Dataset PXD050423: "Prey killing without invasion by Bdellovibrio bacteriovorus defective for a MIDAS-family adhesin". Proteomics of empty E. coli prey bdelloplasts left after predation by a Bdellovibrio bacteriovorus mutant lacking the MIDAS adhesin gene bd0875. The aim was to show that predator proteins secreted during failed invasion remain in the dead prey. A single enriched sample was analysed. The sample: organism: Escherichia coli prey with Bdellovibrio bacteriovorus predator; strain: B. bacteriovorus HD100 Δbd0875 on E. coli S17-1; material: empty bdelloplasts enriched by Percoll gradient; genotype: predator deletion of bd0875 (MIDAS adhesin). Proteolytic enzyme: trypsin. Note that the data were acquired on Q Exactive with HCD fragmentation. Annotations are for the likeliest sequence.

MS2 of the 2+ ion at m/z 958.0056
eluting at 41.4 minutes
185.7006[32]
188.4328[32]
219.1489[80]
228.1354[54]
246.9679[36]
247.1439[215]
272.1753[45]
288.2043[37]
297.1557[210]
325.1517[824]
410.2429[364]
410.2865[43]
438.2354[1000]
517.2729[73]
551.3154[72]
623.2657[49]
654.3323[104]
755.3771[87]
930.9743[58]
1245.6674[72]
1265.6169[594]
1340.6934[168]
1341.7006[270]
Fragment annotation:
517.2729 y5
654.3323 y6
755.3771 y7
1265.6169 y12
325.1517 b3
438.2354 b4
551.3154 b5
297.1557 a3
410.2429 a4
Call: [Gln->pyro-Glu]-QNVLLVPQEGVTHNAQGK
Confidence in the match: 0.90
Calculated mass: 1913.9959 Da; Error: +0.4 ppm; Matched intensity: 74%; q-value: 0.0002; Order not fixed by the main ion series: Q1-V3, P7-V11, N14-K18